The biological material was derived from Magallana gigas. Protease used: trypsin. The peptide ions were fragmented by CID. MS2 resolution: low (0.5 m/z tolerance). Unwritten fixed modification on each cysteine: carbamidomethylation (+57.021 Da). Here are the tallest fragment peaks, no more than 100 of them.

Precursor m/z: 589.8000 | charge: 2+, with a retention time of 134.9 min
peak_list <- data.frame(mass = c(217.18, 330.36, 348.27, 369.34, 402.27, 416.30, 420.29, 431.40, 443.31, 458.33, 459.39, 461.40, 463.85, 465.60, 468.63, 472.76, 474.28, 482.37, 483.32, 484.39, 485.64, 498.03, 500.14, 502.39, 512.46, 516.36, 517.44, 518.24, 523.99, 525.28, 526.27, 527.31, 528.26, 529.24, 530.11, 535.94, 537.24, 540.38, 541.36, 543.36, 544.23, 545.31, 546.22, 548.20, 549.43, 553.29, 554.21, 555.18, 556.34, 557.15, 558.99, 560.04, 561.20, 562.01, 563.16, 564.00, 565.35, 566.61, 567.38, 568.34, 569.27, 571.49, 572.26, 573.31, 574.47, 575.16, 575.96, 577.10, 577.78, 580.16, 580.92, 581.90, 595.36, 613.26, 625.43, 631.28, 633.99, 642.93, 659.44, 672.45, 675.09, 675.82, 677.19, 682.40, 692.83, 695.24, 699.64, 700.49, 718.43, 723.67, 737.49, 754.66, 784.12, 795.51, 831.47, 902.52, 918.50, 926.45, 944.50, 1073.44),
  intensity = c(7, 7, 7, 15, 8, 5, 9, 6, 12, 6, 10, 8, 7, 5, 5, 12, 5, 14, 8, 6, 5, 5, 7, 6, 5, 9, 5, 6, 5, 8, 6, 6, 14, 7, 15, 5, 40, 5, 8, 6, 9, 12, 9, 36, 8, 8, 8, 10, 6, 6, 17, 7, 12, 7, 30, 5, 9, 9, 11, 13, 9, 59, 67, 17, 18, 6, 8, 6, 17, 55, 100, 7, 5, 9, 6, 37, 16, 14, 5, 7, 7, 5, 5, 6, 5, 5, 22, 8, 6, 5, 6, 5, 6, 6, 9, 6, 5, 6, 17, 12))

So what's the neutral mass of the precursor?
Neutral mass: 1177.585 Da; formula: (m/z − 1.00728) × 2.

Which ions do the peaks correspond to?
348.27 [y3 +LES], 461.40 [y4 +L], 548.20 [y5 +S], 695.24 [y6 +F], 631.28 [b6], 718.43 [b7 +S], 831.47 [b8 +L], 944.50 [b9 +L], 1073.44 [b10 +E], 918.50 [y9-H2O], 613.26 [b6-H2O], 926.45 [b9-H2O], 580.92 [precursor-H2O++]

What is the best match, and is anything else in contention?
ELGPSFSLLES
Probability: 0.99
Alternatives: n/a